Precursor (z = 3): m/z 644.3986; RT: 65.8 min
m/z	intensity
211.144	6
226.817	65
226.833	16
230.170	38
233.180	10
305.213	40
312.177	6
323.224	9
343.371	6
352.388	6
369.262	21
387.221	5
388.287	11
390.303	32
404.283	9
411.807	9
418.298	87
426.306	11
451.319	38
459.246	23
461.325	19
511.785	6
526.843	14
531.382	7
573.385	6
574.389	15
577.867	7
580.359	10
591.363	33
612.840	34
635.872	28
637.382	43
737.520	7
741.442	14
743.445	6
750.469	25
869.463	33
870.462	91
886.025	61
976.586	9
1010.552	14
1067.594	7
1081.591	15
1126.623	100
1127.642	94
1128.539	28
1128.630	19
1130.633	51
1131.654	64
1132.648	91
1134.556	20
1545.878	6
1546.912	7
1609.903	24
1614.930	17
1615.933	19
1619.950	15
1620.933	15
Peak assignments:
637.382	y3
305.213	cleaved tag
451.319	y1
591.363	b5++
750.469	y4
369.262	b1++
461.325	b3++
1081.591	y7
526.843	b4++
1010.552	y6
580.359	y2
737.520	b1
Leading candidate: [TMTpro]-K[TMTpro]LAMELGEK[TMTpro]
Match probability: 99%
Modifications: a TMTpro tag on the N-terminus, a TMTpro tag on K1 and a TMTpro tag on K9
Molecular formula: C68[13C]21H154N14[15N]6O23S
Share of listed intensity explained: 18%
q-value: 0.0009
Protein: Lipoprotein (Bd1037, Q6MP30)
Organism: Bdellovibrio bacteriovorus
Measured neutral mass: 1930.174 Da
Residues the ladder does not order: none

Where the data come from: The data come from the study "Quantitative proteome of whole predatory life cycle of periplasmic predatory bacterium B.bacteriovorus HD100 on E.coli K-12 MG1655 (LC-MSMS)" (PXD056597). Organism(s): Bdellovibrio bacteriovorus HD100. The sample: strain: HD100 and K-12 MG1655; material: cell pellet; genotype: wild type; medium: Ca/HEPES buffer. Digest: trypsin. Spectra were acquired on Orbitrap Fusion Lumos.